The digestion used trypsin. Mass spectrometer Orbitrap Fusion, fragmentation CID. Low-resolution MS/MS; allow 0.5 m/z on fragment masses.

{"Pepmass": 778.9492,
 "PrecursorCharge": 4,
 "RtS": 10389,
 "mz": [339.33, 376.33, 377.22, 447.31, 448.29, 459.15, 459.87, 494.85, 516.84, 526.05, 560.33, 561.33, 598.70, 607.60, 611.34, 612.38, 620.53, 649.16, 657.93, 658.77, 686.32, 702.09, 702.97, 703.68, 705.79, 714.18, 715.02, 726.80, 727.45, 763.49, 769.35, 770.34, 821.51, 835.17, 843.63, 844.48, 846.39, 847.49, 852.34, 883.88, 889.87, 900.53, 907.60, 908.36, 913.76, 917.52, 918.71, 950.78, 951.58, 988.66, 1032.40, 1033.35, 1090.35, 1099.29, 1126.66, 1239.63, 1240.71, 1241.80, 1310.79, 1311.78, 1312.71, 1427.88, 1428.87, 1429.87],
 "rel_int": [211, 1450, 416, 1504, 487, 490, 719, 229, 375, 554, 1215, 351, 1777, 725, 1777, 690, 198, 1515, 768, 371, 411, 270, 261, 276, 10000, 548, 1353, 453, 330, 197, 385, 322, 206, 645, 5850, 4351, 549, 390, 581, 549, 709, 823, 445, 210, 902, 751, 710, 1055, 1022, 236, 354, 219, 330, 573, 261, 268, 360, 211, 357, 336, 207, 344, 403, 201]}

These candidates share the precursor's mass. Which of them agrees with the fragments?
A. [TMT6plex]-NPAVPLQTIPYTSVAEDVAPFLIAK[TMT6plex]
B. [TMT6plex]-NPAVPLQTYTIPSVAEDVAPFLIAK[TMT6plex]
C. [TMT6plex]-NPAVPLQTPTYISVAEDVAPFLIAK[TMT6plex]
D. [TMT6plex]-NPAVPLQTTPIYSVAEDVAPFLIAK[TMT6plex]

Answer: B
The counts of b and y ions that match are 11 for A, 15 for B, 11 for C and 11 for D.

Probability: 99%
Explained peaks:
| m/z | ion |
|---|---|
| 376.33 | y1 |
| 377.22 | y1 M+1 |
| 447.31 | y2 |
| 448.29 | y2 M+1 |
| 494.85 | y7^2 |
| 560.33 | y3 |
| 561.33 | y3 M+1 |
| 611.34 | b4 |
| 612.38 | b4 M+1 |
| 821.51 | b6 |
| 843.63 | y14^2 |
| 900.53 | y6-NH3 or y15^2 |
| 917.52 | y6 |
| 950.78 | y16^2 |
| 988.66 | y7 |
| 1427.88 | b11 |